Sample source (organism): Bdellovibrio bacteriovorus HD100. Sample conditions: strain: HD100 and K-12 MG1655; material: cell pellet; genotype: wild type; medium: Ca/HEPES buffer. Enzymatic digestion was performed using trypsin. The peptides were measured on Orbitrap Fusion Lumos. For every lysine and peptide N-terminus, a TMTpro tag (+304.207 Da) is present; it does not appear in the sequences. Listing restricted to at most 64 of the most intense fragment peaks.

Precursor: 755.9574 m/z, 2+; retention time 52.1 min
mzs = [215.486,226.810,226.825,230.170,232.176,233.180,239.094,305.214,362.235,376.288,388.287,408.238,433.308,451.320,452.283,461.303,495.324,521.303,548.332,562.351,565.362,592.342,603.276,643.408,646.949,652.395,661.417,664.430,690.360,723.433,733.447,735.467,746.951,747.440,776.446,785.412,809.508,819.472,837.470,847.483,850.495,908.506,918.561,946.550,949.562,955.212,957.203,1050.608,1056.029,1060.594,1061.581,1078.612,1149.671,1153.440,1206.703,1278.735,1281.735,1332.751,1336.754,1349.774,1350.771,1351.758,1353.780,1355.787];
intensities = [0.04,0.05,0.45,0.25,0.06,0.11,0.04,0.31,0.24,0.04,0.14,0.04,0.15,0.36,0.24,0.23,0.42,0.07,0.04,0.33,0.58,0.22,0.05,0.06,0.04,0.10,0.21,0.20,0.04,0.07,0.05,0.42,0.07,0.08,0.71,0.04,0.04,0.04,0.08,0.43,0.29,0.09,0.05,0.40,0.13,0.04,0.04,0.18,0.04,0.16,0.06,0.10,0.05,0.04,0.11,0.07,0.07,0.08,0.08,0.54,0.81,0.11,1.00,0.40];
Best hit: GVTVDAVNK (near certain)
PTMs: only the fixed ones
Molecular formula: C54[13C]14H117N13[15N]4O20
Precursor mass error: -0.6 ppm
Matched intensity: 47%
Bond coverage: 8 of 8
Organism: Bdellovibrio bacteriovorus
Precursor neutral mass: 1509.900 Da
Residues whose order the peaks leave open: none
Peaks accounted for:
ion	m/z
whole tag	305.214
b1	362.235
a2	433.308
y1	451.320
b2	461.303
y2-NH3	548.332
b3	562.351
y2	565.362
b4-H2O	643.408
b4	661.417
y3	664.430
y4	735.467
p-H2O++	746.951
p-NH3++	747.440
b5	776.446
b6	847.483
y5	850.495
a7	918.561
b7	946.550
y6	949.562
y7	1050.608
b8	1060.594
y8	1149.671